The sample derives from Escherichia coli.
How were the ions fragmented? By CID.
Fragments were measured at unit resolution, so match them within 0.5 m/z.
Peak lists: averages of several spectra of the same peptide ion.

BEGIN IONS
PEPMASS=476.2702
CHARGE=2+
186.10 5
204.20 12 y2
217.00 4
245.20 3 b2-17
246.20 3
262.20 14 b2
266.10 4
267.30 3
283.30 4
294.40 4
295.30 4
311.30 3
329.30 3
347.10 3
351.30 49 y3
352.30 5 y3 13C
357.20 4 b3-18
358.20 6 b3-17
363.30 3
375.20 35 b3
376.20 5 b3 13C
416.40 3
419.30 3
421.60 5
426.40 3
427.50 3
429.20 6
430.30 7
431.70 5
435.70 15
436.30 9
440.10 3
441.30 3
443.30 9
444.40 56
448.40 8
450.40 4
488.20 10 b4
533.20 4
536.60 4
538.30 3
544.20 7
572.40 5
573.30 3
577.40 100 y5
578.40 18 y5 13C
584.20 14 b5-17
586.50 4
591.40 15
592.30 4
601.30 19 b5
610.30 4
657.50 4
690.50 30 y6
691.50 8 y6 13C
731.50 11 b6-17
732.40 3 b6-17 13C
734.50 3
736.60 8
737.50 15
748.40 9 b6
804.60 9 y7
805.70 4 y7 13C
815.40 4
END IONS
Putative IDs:
1) M(+15.99)NILLFGK	very strong
PTMs: oxidation on M1 | Matched intensity: 57% | From protein: dTDP-4-dehydrorhamnose reductase (rfbD, P37760) | Position in protein: 1-8 | Species: Escherichia coli | Stretches of unproven order: G7-K8